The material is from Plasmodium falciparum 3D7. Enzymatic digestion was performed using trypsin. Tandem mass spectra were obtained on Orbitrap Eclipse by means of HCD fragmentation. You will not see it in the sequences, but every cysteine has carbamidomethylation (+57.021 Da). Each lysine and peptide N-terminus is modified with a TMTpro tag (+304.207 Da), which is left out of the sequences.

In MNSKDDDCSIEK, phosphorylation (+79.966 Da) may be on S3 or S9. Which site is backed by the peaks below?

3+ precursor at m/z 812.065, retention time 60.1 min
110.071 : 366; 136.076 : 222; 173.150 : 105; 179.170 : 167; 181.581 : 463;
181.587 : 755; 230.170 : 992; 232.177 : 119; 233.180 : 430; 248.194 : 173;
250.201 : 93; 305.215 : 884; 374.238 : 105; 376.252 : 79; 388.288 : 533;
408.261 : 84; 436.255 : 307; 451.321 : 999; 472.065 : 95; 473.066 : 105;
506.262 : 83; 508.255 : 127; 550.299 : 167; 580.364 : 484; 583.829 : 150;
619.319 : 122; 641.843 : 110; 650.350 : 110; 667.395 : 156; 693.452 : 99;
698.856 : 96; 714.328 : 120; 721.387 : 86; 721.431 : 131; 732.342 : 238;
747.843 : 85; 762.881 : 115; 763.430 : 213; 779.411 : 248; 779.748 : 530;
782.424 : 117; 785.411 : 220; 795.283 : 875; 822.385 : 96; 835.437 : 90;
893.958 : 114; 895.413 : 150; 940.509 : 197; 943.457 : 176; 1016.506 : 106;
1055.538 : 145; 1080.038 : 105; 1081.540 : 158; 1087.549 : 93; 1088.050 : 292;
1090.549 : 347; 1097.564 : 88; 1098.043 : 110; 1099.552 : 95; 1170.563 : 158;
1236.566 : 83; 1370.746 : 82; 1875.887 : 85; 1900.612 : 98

The modification must be on S3, not on S9, to fit y5 at 940.509, y6 at 1055.538 and y7 at 1170.563. MNS[Phospho]KDDDCSIEK, modified at S3.

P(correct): 0.99
What each peak is: 305.215 cleaved tag | 408.261 a1 | 436.255 b1 | 451.321 y1 | 550.299 b2 | 580.364 y2 | 583.829 b5-H3PO4²⁺ | 619.319 b3-H3PO4 | 693.452 y3 | 698.856 b7-H3PO4²⁺ | 747.843 b7²⁺ | 779.411 prec-H3PO4³⁺ | 779.748 prec-H3PO4³⁺+i | 822.385 b9-H3PO4²⁺ | 893.958 y10-H3PO4²⁺ | 940.509 y5 | 943.457 b11-H3PO4²⁺ | 1055.538 y6 | 1170.563 y7